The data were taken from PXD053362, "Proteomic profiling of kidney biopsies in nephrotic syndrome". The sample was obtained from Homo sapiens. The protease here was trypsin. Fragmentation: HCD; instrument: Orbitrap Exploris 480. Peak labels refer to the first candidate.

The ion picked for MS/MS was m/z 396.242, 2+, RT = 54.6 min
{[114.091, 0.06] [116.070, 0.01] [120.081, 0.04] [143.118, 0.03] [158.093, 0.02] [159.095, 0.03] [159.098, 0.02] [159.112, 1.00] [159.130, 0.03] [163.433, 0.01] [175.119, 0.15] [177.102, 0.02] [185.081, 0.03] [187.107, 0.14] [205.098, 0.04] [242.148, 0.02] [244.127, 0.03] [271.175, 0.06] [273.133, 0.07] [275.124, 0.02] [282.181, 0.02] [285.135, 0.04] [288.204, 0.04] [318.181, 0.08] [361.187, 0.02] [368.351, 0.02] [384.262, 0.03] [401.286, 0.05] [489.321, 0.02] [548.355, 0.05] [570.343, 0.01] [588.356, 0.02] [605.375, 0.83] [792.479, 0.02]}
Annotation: 159.112 a2, 605.375 y5, 175.119 y1, 187.107 b2, 318.181 int(GIF), 271.175 y2-NH3, 548.355 y4, 120.081 imm. F, 288.204 y2, 244.127 b3, 158.093 y1-NH3
Peptide matches:
1. VSGIFIR [possible]
2. VSGLFLR [possible]
The I/L forms fit the peaks equally well.
Measured neutral mass: 790.469 Da